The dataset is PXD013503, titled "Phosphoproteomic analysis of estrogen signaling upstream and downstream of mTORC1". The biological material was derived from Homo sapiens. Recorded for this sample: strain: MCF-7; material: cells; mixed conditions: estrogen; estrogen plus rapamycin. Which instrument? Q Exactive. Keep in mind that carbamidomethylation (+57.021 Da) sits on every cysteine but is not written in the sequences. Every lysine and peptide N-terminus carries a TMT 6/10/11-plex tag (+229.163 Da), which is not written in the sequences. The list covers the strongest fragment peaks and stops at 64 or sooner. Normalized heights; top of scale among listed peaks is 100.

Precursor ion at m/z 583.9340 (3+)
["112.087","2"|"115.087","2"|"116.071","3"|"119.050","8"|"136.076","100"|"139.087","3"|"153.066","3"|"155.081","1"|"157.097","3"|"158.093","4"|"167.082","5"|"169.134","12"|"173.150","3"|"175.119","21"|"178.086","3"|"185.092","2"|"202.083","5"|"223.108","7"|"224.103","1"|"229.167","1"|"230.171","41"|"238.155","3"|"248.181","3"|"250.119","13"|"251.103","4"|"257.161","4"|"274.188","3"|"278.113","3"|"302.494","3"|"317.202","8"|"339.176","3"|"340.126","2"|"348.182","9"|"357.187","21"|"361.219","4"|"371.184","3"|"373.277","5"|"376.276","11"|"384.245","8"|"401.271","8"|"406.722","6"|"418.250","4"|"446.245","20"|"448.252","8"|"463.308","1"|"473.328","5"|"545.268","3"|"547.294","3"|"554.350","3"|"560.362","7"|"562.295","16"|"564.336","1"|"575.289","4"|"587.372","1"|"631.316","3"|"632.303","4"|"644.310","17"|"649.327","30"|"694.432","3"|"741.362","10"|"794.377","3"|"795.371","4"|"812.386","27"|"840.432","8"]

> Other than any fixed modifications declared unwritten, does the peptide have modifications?
Yes. Modification(s): phosphorylation on S4.

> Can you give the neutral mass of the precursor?
1748.780 Da, where the mass equals 3 times (m/z − 1.00728).

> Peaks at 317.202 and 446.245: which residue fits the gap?
The observed gap, 129.043, agrees with the residue mass of glutamate (E), 129.043.

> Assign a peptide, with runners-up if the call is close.
#1 SEES(+79.97)PVYSNSSVR (0.99)

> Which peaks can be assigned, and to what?
112.09 = Imm-R-NH3; 136.08 = Imm-Y; 158.09 = y1-NH3+; 175.12 = y1+; 202.08 = int SN; 223.11 = int YS-CO; 230.17 = tag ion; 251.10 = int YS; 257.16 = y2-NH3+; 274.19 = y2+; 317.20 = b1+; 361.22 = y3+; 418.25 = a2+; 446.25 = b2+; 448.25 = y4+; 545.27 = y5-NH3+; 547.29 = a3+; 562.30 = y5+; 575.29 = b3+; 631.32 = y6-H2O+; 632.30 = y6-NH3+; 644.31 = b4-H3PO4+; 649.33 = y6+; 741.36 = b5-H3PO4+; 794.38 = y7-H2O+; 795.37 = y7-NH3+; 812.39 = y7+; 840.43 = b6-H3PO4+

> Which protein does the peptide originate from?
Centromere protein C (CENPC, Q03188), residues 535 to 547.

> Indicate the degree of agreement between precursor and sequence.
The deviation from the calculated m/z of 583.9346 is -1.1 ppm.

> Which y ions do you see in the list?
y1, y2, y3, y4, y5, y6 and y7.

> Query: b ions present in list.
b1, b2 and b3.